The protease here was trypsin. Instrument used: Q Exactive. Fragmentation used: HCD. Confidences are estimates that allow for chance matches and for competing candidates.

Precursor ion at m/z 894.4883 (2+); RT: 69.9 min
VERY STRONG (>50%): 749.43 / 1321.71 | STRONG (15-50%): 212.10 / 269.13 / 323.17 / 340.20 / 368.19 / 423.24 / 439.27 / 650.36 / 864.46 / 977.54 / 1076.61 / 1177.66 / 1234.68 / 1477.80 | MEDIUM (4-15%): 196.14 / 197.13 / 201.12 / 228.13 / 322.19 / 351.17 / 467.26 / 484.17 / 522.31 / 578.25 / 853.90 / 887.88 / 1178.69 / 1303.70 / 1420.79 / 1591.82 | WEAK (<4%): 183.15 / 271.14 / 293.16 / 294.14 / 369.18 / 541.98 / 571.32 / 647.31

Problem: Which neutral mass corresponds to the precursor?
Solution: Neutral mass: 1786.962 Da; formula: (m/z − 1.00728) × 2.

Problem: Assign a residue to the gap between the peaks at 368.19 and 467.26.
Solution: Here the gap is 99.07, a match for valine (V) with its residue mass of 99.07.

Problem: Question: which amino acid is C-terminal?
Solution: Arginine, i.e. R.

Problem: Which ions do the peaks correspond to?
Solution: b2 197.13 | int TV 201.12 | int PN 212.10 | int VQ 228.13 | int PNG 269.13 | int NGV 271.14 | b3-H2O 293.16 | b3-NH3 294.14 | a4 340.20 | b4-NH3 351.17 | b4 368.19 | y3 423.24 | a5 439.27 | b5 467.26 | y4 522.31 | y5 650.36 | y6 749.43 | y7 864.46 | y8 977.54 | y9 1076.61 | y10 1177.66 | y11 1234.68 | y12-H2O 1303.70 | y12 1321.71 | y13 1420.79 | y14 1477.80 | y15 1591.82

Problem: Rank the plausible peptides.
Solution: VPNGVSGTVIDVQVFTR
Confidence: near certain, 99%
Other possibilities: -

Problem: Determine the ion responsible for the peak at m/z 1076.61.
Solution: The ion y9 gives the peak at m/z 1076.61; it corresponds to the last 9 residues (VIDVQVFTR), charge 1+.

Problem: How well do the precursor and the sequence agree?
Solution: Against the calculated m/z of 894.4862, the error is +2.4 ppm.

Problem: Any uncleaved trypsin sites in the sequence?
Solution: Zero.

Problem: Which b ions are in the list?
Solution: b2, b4 and b5.